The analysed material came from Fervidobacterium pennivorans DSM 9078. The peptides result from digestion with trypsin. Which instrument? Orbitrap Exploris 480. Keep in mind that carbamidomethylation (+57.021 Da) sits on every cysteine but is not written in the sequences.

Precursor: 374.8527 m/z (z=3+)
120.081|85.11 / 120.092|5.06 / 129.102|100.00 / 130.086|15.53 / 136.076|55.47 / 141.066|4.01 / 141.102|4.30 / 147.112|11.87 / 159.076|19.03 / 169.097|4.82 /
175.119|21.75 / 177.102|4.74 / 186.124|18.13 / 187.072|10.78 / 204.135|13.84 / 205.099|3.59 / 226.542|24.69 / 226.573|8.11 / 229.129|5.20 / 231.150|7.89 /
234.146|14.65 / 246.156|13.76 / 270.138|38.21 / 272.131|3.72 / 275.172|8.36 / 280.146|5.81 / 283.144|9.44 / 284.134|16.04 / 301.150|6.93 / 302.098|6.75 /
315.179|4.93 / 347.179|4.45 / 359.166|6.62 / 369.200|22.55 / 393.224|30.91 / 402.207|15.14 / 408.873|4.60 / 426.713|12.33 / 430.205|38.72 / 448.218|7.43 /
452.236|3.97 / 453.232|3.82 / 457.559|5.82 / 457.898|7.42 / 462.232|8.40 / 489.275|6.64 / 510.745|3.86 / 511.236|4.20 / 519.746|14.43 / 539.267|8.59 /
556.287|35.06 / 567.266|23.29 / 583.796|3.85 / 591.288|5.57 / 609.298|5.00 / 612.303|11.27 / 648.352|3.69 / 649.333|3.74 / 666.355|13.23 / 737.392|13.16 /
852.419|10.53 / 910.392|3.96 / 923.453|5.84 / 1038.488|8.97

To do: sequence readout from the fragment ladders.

Precursor at m/z 374.8527 and 3+, hence neutral mass 1121.536 Da.

The y-ion series, read from the C-terminus, with a start of 19.018 (water plus a proton):
y1 175.119: +156.101 = R
y2 246.156: +71.037 = A
y3 393.224: +147.068 = F
y4 556.287: +163.063 = Y
From the end of the y ladder to the whole peptide (MH+): 566.26 = an unread stretch

b series read N-terminus first; origin at a proton (1.007):
b? 359.166: +358.159 = an unread stretch
b? 430.205: +71.039 = A
b? 567.266: +137.061 = H

What the steps support is <gap 358.159>AHYFAR; they leave the rest open.

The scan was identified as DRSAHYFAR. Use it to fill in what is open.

DRS accounts for the 358.159 gap (calc. 358.160).
Total: 1121.537 Da calculated, 1121.536 Da from the precursor.

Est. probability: 99%
Ion assignments:
| m/z | ion |
|---|---|
| 175.119 | y1 |
| 246.156 | y2 |
| 393.224 | y3 |
| 556.287 | y4 |
| 347.179 | y5^2+ |
| 359.166 | b3 |
| 430.205 | b4 |
| 567.266 | b5 |
| 284.134 | b5^2+ |
| 229.129 | y2-NH3 |
| 539.267 | y4-NH3 |
| 270.138 | y4-NH3^2+ |
| 402.207 | a4 |
| 141.066 | int. SA-H2O |
| 159.076 | int. SA |
| 315.179 | int. RSA |
| 452.236 | int. RSAH |
| 120.081 | imm F |
| 136.076 | imm Y |